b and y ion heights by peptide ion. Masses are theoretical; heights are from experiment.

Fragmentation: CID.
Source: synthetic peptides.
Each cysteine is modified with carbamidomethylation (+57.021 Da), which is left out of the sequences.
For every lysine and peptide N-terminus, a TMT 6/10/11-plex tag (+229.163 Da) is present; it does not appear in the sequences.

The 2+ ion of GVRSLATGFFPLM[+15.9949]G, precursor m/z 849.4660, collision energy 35
336.16: 20 y(3), 386.26: 30 b(2), 433.21: 390 y(4), 457.78: 30 b(7)^2, 486.30: 20 b(8)^2,
542.36: 30 b(3), 559.83: 170 b(9)^2, 580.28: 150 y(5), 629.39: 40 b(4), 633.36: 540 b(10)^2,
656.84: 10 y(12)^2, 681.89: 400 b(11)^2, 706.37: 40 y(13)^2, 727.35: 90 y(6), 738.43: 950 b(12)^2,
742.48: 50 b(5), 784.37: 270 y(7), 811.95: 650 b(13)^2, 813.51: 280 b(6), 885.42: 30 y(8),
914.56: 80 b(7), 956.45: 10 y(9), 971.58: 70 b(8), 1118.65: 270 b(9), 1265.72: 1000 b(10),
1312.67: 20 y(12), 1475.86: 60 b(12)

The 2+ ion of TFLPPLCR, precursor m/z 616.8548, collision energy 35
175.12: 30 y(1), 273.15: 10 y(4)^2, 321.67: 20 y(5)^2, 331.22: 180 b(1), 335.15: 20 y(2),
378.22: 10 y(6)^2, 448.23: 10 y(3), 451.75: 20 y(7)^2, 478.29: 510 b(2), 545.29: 150 y(4),
591.37: 1000 b(3), 642.34: 950 y(5), 688.42: 70 b(4), 755.42: 210 y(6), 785.48: 20 b(5),
898.56: 140 b(6), 902.49: 290 y(7), 1058.59: 90 b(7)

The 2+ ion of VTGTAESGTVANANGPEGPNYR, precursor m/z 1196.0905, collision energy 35
430.29: 90 b(2), 452.23: 20 y(3), 487.31: 110 b(3), 549.28: 100 y(4), 588.36: 310 b(4),
606.30: 1000 y(5), 659.39: 310 b(5), 735.34: 30 y(6), 788.44: 660 b(6), 832.39: 280 y(7),
866.90: 20 y(17)^2, 875.47: 290 b(7), 889.42: 500 y(8), 932.49: 170 b(8), 952.94: 10 y(19)^2,
981.45: 80 y(20)^2, 1003.46: 380 y(9), 1031.97: 30 y(21)^2, 1033.54: 410 b(9), 1074.50: 360 y(10),
1132.60: 400 b(10), 1188.54: 20 y(11), 1203.64: 150 b(11), 1259.58: 670 y(12), 1317.68: 300 b(12),
1358.64: 250 y(13), 1388.72: 250 b(13), 1459.69: 160 y(14), 1502.76: 290 b(14), 1516.71: 320 y(15),
1559.79: 170 b(15), 1603.75: 510 y(16), 1656.84: 10 b(16), 1732.79: 200 y(17), 1785.88: 400 b(17),
1803.83: 150 y(18), 1842.90: 50 b(18), 1904.87: 50 y(19), 1961.89: 140 y(20)